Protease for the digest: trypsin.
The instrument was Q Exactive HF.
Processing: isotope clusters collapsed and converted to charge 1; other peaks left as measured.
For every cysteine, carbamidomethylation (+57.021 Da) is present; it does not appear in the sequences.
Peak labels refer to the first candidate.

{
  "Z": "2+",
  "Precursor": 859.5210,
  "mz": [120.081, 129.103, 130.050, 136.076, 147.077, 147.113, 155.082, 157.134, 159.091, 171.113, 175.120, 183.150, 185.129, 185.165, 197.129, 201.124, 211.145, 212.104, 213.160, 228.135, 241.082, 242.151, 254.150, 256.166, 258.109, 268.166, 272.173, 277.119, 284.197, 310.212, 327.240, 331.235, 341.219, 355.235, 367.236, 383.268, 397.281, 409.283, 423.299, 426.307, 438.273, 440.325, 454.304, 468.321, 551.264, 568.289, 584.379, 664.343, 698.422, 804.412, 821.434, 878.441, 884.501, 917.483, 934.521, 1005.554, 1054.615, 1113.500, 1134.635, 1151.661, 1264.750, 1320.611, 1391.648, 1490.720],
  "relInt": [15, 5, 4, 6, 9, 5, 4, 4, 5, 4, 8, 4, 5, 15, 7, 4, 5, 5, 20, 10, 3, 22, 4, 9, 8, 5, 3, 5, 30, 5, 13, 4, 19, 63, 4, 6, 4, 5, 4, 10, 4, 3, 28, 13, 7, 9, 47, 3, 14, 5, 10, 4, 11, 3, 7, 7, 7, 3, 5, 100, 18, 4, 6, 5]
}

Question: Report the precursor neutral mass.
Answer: Subtract 1.00728 from the m/z and multiply the result by 2: 1717.027 Da.

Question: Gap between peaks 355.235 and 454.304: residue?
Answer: With a residue mass of 99.068, valine (V) matches the gap of 99.069.

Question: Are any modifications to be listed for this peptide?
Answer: Nope.

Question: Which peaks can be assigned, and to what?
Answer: 147.11 y1 +K | 331.24 y3 +LA | 584.38 y6 +PGV | 698.42 y7 +N | 884.50 y8 +W | 1054.62 y10 +GL | 1151.66 y11 +P | 1264.75 y12 +L | 213.16 b2 +VI | 284.20 b3 +A | 355.24 b4 +A | 454.30 b5 +V | 129.10 y1-H2O | 201.12 y2-NH3 | 1134.64 y11-NH3 | 185.17 a2 | 327.24 a4 | 426.31 a5 | 155.08 internal-PG | 157.13 internal-IA-CO | 171.11 internal-AV | 183.15 internal-LP-CO | 185.13 internal-IA | 211.15 internal-LP | 212.10 internal-NP | 242.15 internal-AAV | 254.15 internal-PGV | 256.17 internal-IAA | 268.17 internal-LPG | 310.21 internal-VLP | 341.22 internal-GVLA | 367.24 internal-VLPG | 438.27 internal-PGVLA | 568.29 internal-PGLWN | 159.09 W immonium

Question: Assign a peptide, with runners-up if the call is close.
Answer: VIAAVLPGLWNPGVLAK (99%)

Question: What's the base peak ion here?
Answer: What appears at m/z 1151.661 is y11, namely the last 11 residues (PGLWNPGVLAK), charge 1+.

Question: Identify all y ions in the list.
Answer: y1, y3, y6, y7, y8, y10, y11 and y12.

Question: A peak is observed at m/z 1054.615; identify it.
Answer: That peak, m/z 1054.615, is y10: the last 10 residues (GLWNPGVLAK), charge 1+.

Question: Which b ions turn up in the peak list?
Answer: b2, b3, b4 and b5.